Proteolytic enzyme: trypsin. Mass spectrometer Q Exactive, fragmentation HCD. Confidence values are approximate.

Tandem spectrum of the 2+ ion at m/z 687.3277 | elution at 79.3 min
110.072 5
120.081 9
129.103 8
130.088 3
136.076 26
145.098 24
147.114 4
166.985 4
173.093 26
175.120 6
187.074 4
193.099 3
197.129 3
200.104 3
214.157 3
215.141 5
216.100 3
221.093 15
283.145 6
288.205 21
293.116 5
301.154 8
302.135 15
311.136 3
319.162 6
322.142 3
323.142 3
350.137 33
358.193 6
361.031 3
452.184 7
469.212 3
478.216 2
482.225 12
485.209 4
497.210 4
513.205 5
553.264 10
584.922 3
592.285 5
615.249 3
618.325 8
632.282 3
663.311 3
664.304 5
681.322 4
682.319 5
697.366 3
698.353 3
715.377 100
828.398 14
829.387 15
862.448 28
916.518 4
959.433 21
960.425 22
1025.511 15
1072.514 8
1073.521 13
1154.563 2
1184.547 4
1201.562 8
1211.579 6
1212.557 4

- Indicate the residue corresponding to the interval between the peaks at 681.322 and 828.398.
  With a residue mass of 147.068, phenylalanine (F) matches the gap of 147.076.

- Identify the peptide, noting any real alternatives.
  TAQ(+0.98)IMFQAYGDK
Estimated probability: 99%

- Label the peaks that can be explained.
  y1	147.114
y3	319.162
y4	482.225
y5	553.264
y6	681.322
y7	828.398
y8	959.433
y9	1072.514
y10	1201.562
b2	173.093
b3	302.135
y1-H2O	129.103
y1-NH3	130.088
y3-H2O	301.154
y6-H2O	663.311
y10-H2O^2	592.285
a2	145.098
internal MFQA	478.216
immonium F	120.081
immonium Y	136.076